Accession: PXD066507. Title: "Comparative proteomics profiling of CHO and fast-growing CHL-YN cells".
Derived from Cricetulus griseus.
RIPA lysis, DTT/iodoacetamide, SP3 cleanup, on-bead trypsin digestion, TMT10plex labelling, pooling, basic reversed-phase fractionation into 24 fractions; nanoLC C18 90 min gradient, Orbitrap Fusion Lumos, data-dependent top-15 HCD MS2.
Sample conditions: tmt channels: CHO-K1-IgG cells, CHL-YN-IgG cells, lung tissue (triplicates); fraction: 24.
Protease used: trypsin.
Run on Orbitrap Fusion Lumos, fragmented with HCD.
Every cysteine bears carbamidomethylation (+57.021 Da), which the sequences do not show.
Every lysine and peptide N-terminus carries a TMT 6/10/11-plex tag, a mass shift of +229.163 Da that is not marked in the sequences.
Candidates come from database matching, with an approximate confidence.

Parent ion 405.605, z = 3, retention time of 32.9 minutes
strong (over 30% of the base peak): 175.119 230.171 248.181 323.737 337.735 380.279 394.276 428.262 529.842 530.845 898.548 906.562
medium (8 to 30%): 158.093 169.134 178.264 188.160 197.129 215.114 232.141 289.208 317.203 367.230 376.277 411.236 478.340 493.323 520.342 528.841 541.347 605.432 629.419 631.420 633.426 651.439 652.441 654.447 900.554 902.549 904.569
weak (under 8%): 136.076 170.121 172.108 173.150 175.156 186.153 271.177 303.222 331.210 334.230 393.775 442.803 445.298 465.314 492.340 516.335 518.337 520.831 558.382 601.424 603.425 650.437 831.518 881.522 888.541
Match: SKLPVGR
Confidence: secure
Close rivals: none
Formula: C49[13C]8H101N13[15N]2O13
Intensity explained: 40%
Backbone bonds with an ion: 6 of 6
Peaks accounted for:
230.171  cleaved tag
394.276  b3^2+
337.735  b2^2+
175.119  y1
428.262  y4
411.236  y4-17
158.093  y1-17
541.347  y5
232.141  y2
317.203  b1
215.114  y2-17
289.208  a1
271.177  y5^2+
492.340  b5^2+
331.210  y3
442.803  b4^2+